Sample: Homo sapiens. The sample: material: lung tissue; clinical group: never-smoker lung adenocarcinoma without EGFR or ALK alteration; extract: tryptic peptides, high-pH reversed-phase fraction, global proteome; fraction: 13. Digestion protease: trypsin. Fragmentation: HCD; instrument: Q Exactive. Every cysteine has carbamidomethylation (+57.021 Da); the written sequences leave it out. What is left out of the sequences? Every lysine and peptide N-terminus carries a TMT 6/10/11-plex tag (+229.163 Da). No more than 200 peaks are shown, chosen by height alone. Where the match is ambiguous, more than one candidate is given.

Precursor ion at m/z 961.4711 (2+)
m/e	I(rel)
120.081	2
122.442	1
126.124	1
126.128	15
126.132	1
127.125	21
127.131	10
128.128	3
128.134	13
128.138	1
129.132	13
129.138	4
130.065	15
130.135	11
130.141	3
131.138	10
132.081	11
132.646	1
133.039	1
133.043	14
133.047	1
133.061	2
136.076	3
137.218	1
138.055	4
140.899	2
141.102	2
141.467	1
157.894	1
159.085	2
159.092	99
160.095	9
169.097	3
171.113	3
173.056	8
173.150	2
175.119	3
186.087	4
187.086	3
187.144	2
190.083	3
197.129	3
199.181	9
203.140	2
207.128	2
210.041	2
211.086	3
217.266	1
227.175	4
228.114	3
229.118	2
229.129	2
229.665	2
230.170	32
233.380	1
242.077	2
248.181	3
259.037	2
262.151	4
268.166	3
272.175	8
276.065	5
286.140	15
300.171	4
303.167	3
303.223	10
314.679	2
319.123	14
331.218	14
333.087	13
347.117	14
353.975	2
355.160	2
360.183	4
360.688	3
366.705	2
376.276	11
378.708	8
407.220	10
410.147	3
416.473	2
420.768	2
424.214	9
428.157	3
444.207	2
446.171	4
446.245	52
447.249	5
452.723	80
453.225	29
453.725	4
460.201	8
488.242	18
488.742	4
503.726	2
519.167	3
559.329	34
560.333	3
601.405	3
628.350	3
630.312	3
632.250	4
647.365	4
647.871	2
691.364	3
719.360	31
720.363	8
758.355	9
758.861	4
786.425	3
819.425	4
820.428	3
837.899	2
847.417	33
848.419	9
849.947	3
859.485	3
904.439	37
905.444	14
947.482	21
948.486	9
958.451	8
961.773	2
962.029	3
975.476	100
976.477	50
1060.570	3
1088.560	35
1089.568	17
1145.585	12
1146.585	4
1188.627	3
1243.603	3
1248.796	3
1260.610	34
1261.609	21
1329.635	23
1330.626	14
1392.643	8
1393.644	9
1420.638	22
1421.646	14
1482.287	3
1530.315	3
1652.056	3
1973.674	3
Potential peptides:
  TDICQGALGDCWLLA | very high, 99%
Elemental formula: C80[13C]4H133N20[15N]O26S2
Observed mass: 1920.928 Da
Peptide ends: one end was not made by the enzyme
Interpreted peaks: 126.124 is reporter | 126.128 is reporter | 126.132 is reporter | 127.125 is reporter | 127.131 is reporter | 128.128 is reporter | 128.134 is reporter | 128.138 is reporter | 129.132 is reporter | 129.138 is reporter | 130.135 is reporter | 130.141 is reporter | 131.138 is reporter | 133.043 is imm. C(cam) | 159.092 is imm. W | 160.095 is imm. W iso1 | 171.113 is internal LG | 173.056 is internal GD | 186.087 is internal QG | 199.181 is internal LL-CO | 203.140 is y2 | 227.175 is internal LL | 229.118 is internal DI | 230.170 is whole tag | 272.175 is internal WL-CO | 276.065 is internal DC | 286.140 is internal LGD | 300.171 is internal WL | 303.223 is a1 | 319.123 is internal CW-CO | 331.218 is b1 | 333.087 is internal GDC | 347.117 is internal CW | 446.171 is internal LGDC | 446.245 is b2 | 447.249 is b2 iso1 | 460.201 is internal CWL | 519.167 is internal GDCW | 559.329 is b3 | 560.333 is b3 iso1 | 691.364 is a4 | 719.360 is b4 | 720.363 is b4 iso1 | 819.425 is a5 | 820.428 is a5 iso1 | 847.417 is b5 | 848.419 is b5 iso1 | 904.439 is b6 | 905.444 is b6 iso1 | 947.482 is a7 | 948.486 is a7 iso1 | 958.451 is b7-NH3 | 975.476 is b7 | 976.477 is b7 iso1 | 1060.570 is a8 | 1088.560 is b8 | 1089.568 is b8 iso1 | 1145.585 is b9 | 1146.585 is b9 iso1 | 1260.610 is b10 | 1261.609 is b10 iso1 | 1392.643 is a11 | 1393.644 is a11 iso1 | 1420.638 is b11 | 1421.646 is b11 iso1